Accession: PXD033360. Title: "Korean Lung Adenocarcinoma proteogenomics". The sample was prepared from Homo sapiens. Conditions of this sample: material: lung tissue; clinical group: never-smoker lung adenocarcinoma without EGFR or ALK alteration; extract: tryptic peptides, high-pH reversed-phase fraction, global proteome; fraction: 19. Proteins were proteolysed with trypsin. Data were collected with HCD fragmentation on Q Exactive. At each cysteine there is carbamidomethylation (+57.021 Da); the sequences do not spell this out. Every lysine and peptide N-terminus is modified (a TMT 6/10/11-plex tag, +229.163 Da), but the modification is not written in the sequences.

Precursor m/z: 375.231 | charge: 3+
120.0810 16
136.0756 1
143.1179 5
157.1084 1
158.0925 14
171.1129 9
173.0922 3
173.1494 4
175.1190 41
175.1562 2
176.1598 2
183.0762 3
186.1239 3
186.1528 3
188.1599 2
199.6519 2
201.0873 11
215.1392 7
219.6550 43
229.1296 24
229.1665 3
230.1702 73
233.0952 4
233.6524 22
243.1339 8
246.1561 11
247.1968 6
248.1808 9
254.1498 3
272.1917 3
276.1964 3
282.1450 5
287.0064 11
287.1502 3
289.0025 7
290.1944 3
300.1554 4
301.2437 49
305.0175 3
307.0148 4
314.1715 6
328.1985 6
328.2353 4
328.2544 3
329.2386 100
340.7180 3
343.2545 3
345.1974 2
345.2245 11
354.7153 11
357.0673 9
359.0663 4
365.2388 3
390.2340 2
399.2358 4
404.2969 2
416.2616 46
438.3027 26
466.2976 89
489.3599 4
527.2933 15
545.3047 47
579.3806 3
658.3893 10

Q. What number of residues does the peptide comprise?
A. Residue count: 8.

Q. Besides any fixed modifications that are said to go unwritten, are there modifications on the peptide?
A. No modification to report.

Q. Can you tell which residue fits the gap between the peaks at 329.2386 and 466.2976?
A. Peak-to-peak difference 137.0590; matches histidine (H), residue mass 137.0589.

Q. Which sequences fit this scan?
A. VHLEAVAR - 99%

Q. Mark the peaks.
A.
AV-CO internal	143.1179
y1-H2O	157.1084
y1-NH3	158.0925
AV internal	171.1129
EA-CO internal	173.0922
y1	175.1190
EA-H2O internal	183.0762
EA internal	201.0873
LE-CO internal	215.1392
y2-NH3	229.1296
cleaved tag	230.1702
b2(2+)	233.6524
LE internal	243.1339
y2	246.1561
EAV-H2O internal	282.1450
b3(2+)	290.1944
EAV internal	300.1554
a1	301.2437
LEA internal	314.1715
y3-NH3	328.1985
b1	329.2386
y3	345.2245
b4(2+)	354.7153
b5(2+)	390.2340
y4-NH3	399.2358
y4	416.2616
a2	438.3027
b2	466.2976
y5-H2O	527.2933
y5	545.3047
b3	579.3806
y6	658.3893

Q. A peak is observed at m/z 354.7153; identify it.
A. The peak at m/z 354.7153 is the ion b4(2+), which here means the first 4 residues (VHLE), charge 2+.

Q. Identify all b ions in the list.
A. b1, b2, b3, b4 and b5.

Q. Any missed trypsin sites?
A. There are none.

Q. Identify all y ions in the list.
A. y1, y2, y3, y4, y5 and y6.